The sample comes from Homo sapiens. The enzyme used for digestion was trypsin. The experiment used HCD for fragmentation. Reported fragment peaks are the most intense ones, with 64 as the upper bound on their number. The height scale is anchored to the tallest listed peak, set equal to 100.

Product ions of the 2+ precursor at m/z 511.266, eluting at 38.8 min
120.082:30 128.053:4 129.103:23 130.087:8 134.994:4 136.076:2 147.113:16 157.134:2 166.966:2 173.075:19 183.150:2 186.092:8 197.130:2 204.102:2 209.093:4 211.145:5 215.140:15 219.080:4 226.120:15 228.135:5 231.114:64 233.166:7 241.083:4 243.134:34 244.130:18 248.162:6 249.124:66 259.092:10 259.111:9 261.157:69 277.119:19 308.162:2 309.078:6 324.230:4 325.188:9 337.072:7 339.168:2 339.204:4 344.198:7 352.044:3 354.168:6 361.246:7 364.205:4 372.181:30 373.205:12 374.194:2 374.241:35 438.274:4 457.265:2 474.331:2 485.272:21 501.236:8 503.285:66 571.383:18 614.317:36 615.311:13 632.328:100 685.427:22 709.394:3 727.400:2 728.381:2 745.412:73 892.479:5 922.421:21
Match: Q[+0.9840]FLEEINK (prob. 99%)
Elemental formula: C46H72N10O16
Calculated monoisotopic mass: 1020.5128 Da
Cleavages seen: 7 of 7
Protein: Tyrosine-protein phosphatase non-receptor type 9 (PTPN9, P43378)
Ion assignments:
- 147.113: y1+
- 261.157: y2+
- 374.241: y3+
- 503.285: y4+
- 632.328: y5+
- 745.412: y6+
- 892.479: y7+
- 277.119: b2+
- 129.103: y1-H2O+
- 130.087: y1-NH3+
- 244.130: y2-NH3+
- 485.272: y4-H2O+
- 614.317: y5-H2O+
- 727.400: y6-H2O+
- 728.381: y6-NH3+
- 364.205: y6-H2O++
- 259.111: b2-H2O+
- 501.236: b4-H2O+
- 249.124: a2+
- 215.140: internal LE-CO
- 228.135: internal IN
- 241.083: internal EE-H2O
- 243.134: internal LE
- 259.092: internal EE
- 120.082: immonium F